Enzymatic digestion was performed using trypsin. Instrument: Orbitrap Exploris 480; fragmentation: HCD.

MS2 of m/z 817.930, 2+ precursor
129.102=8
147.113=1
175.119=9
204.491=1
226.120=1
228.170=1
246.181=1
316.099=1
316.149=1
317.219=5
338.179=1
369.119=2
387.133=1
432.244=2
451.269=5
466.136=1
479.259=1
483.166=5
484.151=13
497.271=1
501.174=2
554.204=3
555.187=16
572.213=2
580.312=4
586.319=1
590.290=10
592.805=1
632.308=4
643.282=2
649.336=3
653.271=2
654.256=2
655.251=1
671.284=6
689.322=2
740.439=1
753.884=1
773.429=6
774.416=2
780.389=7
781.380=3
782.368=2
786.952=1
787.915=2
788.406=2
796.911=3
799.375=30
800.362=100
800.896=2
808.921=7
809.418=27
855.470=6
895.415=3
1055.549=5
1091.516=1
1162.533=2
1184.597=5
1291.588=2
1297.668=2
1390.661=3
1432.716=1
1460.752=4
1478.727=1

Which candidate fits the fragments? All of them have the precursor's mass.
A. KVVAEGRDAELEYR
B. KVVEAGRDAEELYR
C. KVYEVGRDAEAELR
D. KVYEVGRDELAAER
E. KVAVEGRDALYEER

B
Matched b and y ions by option: 13 for A, 17 for B, 4 for C, 4 for D and 8 for E.

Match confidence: 99%
Peak annotations: y1 = 175.119; y2 = 338.179; y3 = 451.269; y4 = 580.312; y6 = 780.389; y7 = 895.415; y10++ = 590.290; y13++ = 753.884; b2 = 228.170; b7 = 740.439; b8 = 855.470; b10 = 1055.549; b11 = 1184.597; b11++ = 592.805; b12 = 1297.668; b12++ = 649.336; b13 = 1460.752; y9-NH3 = 1091.516; y10-NH3 = 1162.533; y11-NH3 = 1291.588; y12-NH3 = 1390.661; p-H2O++ = 808.921; p-NH3++ = 809.418